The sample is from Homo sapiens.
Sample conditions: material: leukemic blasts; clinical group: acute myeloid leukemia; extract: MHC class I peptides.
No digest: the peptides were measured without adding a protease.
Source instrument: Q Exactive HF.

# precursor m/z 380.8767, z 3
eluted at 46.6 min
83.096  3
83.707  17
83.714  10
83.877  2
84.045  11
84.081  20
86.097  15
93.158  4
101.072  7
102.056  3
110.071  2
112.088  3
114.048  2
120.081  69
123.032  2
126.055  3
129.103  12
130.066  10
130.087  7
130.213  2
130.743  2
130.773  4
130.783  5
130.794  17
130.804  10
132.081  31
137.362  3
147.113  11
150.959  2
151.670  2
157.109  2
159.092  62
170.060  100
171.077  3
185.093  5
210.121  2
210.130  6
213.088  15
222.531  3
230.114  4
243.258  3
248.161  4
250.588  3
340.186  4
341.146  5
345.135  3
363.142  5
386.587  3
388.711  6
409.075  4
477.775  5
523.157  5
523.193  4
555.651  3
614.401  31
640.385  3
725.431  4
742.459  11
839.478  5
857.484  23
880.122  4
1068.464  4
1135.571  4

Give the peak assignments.
84.045 -> immonium Q-17, 84.081 -> immonium K-17, 86.097 -> immonium L/I, 101.072 -> immonium Q, 112.088 -> immonium R-17, 129.103 -> y1-18, 130.087 -> y1-17, 147.113 -> y1, 159.092 -> immonium W, 248.161 -> y2, 341.146 -> internal-PDQ, 477.775 -> y8^2, 614.401 -> y5, 725.431 -> y6-17, 742.459 -> y6, 839.478 -> y7-18, 857.484 -> y7

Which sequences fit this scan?
WPDQPRITK, almost certain, 99%

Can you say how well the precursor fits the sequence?
Calculation gives m/z 380.8769, hence an error of -0.4 ppm.

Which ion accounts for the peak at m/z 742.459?
The peak at m/z 742.459 is y6: the last 6 residues (QPRITK), charge 1+.